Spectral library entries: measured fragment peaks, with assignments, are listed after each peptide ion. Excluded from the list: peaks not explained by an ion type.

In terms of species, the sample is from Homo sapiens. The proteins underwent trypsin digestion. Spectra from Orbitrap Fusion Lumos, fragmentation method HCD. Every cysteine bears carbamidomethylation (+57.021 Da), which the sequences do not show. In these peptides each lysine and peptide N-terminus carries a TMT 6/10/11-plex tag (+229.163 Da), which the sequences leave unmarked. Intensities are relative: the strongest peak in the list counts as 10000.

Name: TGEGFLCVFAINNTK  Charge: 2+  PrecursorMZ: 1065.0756
<peaks>
120.080:1243 [immonium F]
230.170:10000 [cleaved tag]
303.223:1259 [a1]
331.218:2243 [b1]
376.276:4148 [y1]
388.238:1251 [b2]
477.324:3049 [y2]
489.285:1024 [a3]
517.282:3323 [b3]
574.309:2221 [b4]
591.366:2281 [y3]
688.389:1113 [y4-NH3]
693.379:2573 [a5]
705.410:5915 [y4]
721.374:5633 [b5]
818.494:2778 [y5]
834.455:4051 [b6]
872.508:644 [y6-NH3]
889.536:3288 [y6]
966.497:1268 [a7]
994.488:6220 [b7]
1036.601:4074 [y7]
1056.066:3386 [p-H2O++]
1056.565:5285 [p-NH3++]
1093.558:5112 [b8]
1240.625:4255 [b9]
1295.696:2821 [y9]
1311.661:4551 [b10]
1408.790:1225 [y10]
1424.748:2461 [b11]
</peaks>
Est. probability: 0.99

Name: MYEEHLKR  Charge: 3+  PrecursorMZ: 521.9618
<peaks>
110.070:3770 [immonium H]
136.075:871 [immonium Y]
175.118:3427 [y1]
230.169:10000 [cleaved tag]
333.213:607 [a1]
361.208:1557 [b1]
383.249:615 [y4-NH3++]
391.761:3055 [y4++]
456.282:1504 [y5++]
460.209:1861 [b5++]
515.347:1402 [y2-NH3]
516.286:1043 [p-NH3+++]
516.623:1137 [p-NH3+++ 13C]
524.269:1148 [b2]
602.333:1347 [y7++]
625.311:857 [a3]
628.433:1080 [y3-NH3]
653.312:2613 [b3]
754.362:1301 [a4]
782.353:4119 [b4]
919.403:938 [b5]
</peaks>
Est. probability: 0.99

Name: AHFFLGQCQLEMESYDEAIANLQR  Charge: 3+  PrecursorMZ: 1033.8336
<peaks>
120.080:1868 [immonium F]
175.118:3285 [y1]
230.170:2715 [cleaved tag]
289.097:3442 [QC internal]
293.170:2386 [b3++]
301.206:1850 [b1]
366.705:4838 [b4++]
423.247:2595 [b5++]
438.266:6640 [b2]
515.787:5987 [b7++]
530.305:3876 [y4]
585.335:8089 [b3]
595.802:4925 [b8++]
601.342:6896 [y5]
659.832:8613 [b9++]
704.408:1741 [a4]
714.426:3214 [y6]
716.376:3329 [b10++]
732.402:8763 [b4]
780.897:4225 [b11++]
781.395:4688 [b11++ 13C]
785.460:5625 [y7]
845.485:9388 [b5]
902.508:4756 [b6]
914.505:7277 [y8]
1029.531:6577 [y9]
1190.603:1732 [b8]
1192.597:4413 [y10]
1279.624:10000 [y11]
1408.666:4535 [y12]
1539.710:3162 [y13]
</peaks>
Est. probability: 0.99